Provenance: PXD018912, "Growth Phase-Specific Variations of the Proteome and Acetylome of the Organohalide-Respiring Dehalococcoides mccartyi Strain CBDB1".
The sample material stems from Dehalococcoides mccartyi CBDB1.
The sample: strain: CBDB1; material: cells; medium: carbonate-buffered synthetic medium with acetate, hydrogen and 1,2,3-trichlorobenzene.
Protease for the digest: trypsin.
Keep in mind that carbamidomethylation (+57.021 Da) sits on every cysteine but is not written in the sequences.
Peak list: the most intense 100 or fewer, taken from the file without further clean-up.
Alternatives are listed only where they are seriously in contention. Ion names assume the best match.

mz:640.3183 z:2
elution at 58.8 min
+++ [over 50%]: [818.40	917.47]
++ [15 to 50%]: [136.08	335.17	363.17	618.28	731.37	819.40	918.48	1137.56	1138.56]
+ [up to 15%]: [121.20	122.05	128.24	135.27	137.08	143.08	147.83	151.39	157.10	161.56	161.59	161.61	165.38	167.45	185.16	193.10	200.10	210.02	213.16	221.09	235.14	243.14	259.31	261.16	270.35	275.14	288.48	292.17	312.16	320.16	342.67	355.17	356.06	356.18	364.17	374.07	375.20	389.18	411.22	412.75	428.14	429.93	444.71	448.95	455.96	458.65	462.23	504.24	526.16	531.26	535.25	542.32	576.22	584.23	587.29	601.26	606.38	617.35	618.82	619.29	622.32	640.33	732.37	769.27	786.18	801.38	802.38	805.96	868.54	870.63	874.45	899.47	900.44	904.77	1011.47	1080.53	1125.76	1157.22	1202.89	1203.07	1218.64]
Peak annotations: y2 +NK = 261.16, y3 +N = 375.20, y4 +E = 504.24, y5 +N = 618.28, y6 +I = 731.37, y7 +S = 818.40, y8 +V = 917.47, y9 +Y = 1080.53, y10 +G = 1137.56, b1 +[+43.0058]-V = 143.08, b2 +G = 200.10, b3 +Y = 363.17, b4 +V = 462.23, y2-H2O = 243.14, y5-NH3 = 601.26, y7-NH3 = 801.38, y8-H2O = 899.47, y8-NH3 = 900.44, b5-H2O = 531.26, a3 = 335.17, int(GY-CO) = 193.10, int(GY) = 221.09, int(GYV) = 320.16, Imm-Y = 136.08, Imm-Y isotope = 137.08, b3 isotope = 364.17, y5 isotope = 619.29, y6 isotope = 732.37, y7-NH3 isotope = 802.38, y7 isotope = 819.40, y8 isotope = 918.48, y10 isotope = 1138.56
Peptide matches:
#1 [+43.0058]-VGYVSINENNK (90%)
Chemical formula: C54H86N16O20 | Monoisotopic mass: 1278.6204 Da | Precursor error: +1.3 ppm | Bond coverage: 9 of 10 | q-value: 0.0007 | Residues whose order the peaks leave open: N10-K11